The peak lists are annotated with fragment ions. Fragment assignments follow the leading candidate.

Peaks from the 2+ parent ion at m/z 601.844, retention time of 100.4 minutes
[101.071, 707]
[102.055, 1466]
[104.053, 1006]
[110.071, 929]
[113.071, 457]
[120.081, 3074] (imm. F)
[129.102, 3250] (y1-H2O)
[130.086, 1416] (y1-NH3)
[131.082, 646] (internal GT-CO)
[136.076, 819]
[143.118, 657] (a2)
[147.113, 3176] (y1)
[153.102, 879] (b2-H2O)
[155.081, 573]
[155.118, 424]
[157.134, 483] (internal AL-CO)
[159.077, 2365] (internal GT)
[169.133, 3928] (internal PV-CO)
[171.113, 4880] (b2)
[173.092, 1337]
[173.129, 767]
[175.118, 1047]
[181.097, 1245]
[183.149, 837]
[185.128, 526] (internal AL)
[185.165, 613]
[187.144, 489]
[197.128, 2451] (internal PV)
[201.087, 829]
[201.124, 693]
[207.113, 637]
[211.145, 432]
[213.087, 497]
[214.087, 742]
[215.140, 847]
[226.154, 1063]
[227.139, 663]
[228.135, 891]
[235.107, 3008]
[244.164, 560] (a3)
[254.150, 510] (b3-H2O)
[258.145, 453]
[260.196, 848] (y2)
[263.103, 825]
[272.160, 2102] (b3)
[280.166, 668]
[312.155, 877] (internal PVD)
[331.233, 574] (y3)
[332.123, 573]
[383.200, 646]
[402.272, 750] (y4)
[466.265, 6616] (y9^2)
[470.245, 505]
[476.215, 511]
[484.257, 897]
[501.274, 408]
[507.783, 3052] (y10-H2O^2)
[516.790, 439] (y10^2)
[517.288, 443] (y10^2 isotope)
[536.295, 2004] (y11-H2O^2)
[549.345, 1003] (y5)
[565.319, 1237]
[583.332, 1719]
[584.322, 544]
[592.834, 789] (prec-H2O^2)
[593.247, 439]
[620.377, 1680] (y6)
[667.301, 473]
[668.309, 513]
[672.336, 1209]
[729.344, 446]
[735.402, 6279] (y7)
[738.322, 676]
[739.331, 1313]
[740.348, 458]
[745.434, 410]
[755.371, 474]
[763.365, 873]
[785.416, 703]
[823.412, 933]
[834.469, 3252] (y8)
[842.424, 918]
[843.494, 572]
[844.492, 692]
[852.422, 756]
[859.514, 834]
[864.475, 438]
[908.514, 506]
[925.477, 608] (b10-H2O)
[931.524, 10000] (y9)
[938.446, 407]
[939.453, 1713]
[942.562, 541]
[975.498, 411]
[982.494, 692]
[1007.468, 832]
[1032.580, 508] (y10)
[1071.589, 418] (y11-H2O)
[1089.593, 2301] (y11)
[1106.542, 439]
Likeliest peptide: IGTPVDAFAALK, probability 0.99
Modified residues: none
Chemical formula: C56H91N13O16
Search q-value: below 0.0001
Observed mass: 1201.673 Da
Stretches of unproven order: none

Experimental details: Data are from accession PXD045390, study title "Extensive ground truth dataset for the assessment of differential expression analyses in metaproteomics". Digestion: trypsin. The peptide ions were fragmented by HCD; the mass spectrometer was Orbitrap Exploris 480.